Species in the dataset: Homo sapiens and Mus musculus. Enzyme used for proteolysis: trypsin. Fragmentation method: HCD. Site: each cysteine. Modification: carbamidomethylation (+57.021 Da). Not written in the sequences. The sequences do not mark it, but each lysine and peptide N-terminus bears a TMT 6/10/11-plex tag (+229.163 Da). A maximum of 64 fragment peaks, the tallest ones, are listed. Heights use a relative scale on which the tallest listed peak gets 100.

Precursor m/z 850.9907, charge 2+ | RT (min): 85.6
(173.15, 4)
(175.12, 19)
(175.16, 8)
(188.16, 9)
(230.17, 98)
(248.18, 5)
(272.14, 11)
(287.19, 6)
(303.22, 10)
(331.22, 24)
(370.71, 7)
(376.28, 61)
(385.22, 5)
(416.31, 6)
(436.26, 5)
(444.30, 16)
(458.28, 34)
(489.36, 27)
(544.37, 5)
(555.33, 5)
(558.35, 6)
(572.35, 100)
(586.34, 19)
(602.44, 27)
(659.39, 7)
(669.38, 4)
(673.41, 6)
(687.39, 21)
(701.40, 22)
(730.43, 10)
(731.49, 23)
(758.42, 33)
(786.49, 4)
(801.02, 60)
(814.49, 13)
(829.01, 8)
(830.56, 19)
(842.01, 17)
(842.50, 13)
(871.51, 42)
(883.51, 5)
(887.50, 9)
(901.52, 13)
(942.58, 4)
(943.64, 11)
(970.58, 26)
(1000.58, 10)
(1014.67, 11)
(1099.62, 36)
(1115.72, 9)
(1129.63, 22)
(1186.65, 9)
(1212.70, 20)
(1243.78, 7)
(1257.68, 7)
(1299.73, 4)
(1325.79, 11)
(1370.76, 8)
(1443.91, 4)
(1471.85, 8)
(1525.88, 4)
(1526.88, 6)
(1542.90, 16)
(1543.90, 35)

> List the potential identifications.
TLQELSIDGLLNR, probability 0.99

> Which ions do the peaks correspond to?
y1 = 175.12, cleaved tag = 230.17, y2-NH3 = 272.14, a1 = 303.22, b1 = 331.22, y3-NH3 = 385.22, a2 = 416.31, b2 = 444.30, a3 = 544.37, a4 = 673.41, b4 = 701.40, a5 = 786.49, b5 = 814.49, b6-H2O = 883.51, y8 = 887.50, b6 = 901.52, y9 = 1000.58, b8 = 1129.63, b9 = 1186.65, y11 = 1257.68, b10 = 1299.73, y12 = 1370.76

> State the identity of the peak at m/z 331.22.
Identity of m/z 331.22: b1 - the first residue (T), charge 1+.